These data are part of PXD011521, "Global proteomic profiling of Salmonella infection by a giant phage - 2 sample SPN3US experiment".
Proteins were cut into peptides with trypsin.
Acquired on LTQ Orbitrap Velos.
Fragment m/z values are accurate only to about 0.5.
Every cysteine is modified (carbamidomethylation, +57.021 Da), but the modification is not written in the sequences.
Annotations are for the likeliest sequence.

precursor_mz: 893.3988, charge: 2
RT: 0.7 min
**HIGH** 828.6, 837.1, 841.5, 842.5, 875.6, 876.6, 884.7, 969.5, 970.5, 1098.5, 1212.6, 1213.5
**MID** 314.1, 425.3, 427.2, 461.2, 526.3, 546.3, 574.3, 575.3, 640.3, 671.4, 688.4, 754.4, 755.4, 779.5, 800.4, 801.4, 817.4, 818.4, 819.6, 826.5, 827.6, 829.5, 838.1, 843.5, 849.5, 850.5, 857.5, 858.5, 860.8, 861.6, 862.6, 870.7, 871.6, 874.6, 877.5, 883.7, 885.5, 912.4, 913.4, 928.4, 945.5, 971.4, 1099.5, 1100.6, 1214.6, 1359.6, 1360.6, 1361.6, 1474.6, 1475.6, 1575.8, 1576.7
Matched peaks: y3 +YSR at 425.3, y4 +T at 526.3, y5 +N at 640.3, y6 +N at 754.4, y7 +S at 841.5, y8 +A at 912.4, y9 +G at 969.5, y10 +E at 1098.5, y11 +N at 1212.6, y12 +F at 1359.6, y13 +D at 1474.6, y14 +T at 1575.8, y15++ +P at 837.1, b4 at 427.2, b5 +F at 574.3, b6 +N at 688.4, b7 +E at 817.4, b9 +GA at 945.5, y14-H2O++ at 779.5, b7-NH3 at 800.4, b9-NH3 at 928.4, a5 at 546.3, b6-NH3 or y12-H2O++ at 671.4, parent-H2O++ at 884.7, y6 isotope at 755.4, b7-NH3 isotope at 801.4, b7 isotope at 818.4, y7 isotope at 842.5, y8 isotope at 913.4, y9 isotope at 970.5, y10 isotope at 1099.5, y11 isotope at 1213.5, y12 isotope at 1360.6, y13 isotope at 1475.6, y14 isotope at 1576.7
Rank 1: LPTDFNEGASNNTYSR (confident)
Formula: C75H112N22O29; Calculated monoisotopic mass: 1784.7966 Da; Precursor error: -7.6 ppm; Matched intensity: 63%; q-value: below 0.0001; Precursor neutral mass: 1784.783 Da